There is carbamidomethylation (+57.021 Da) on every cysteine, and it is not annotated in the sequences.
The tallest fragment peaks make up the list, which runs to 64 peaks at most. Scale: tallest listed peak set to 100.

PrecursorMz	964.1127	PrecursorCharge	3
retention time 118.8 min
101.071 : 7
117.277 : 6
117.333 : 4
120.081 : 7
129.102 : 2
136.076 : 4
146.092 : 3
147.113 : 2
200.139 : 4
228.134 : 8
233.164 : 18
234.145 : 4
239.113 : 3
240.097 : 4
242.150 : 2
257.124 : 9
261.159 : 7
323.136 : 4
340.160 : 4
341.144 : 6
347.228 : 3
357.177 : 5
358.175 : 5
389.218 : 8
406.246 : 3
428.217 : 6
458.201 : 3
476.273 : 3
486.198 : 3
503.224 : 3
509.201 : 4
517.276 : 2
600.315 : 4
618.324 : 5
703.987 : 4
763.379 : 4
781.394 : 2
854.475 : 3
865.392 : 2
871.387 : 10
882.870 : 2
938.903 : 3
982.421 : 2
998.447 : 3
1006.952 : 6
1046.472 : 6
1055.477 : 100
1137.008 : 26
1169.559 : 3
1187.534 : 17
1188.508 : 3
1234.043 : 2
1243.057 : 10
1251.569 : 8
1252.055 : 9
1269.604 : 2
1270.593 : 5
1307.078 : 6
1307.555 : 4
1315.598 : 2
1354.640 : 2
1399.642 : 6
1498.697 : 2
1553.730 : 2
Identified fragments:
147.113	y1
234.145	y2
347.228	y3
476.273	y4
1354.640	y11
1553.730	y13
1006.952	y18^2
1055.477	y19^2
1137.008	y20^2
1187.534	y21^2
1251.569	y22^2
1315.598	y23^2
261.159	b2
389.218	b3
517.276	b4
618.324	b5
781.394	b6
129.102	y1-18
998.447	y18-17^2
1046.472	y19-18^2
1243.057	y22-17^2
1307.078	y23-17^2
600.315	b5-18
763.379	b6-18
233.164	a2
242.150	internal IQ
257.124	internal QQ
101.071	Q immonium
120.081	F immonium
136.076	Y immonium
ID: FIQQTYPSGGEEQAQYCRAAEELSK
Certainty: 99%
Molecular formula: C124H188N34O44S
Monoisotopic mass: 2889.3239 Da
Matched intensity: 67%
Cleavages seen: 12 of 24
Protein's organism: Homo sapiens

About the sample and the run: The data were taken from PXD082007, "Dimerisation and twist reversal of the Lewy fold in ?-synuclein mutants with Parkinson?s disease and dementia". Sample organism: Homo sapiens. Protease used: trypsin. The technique used to fragment the peptides was HCD.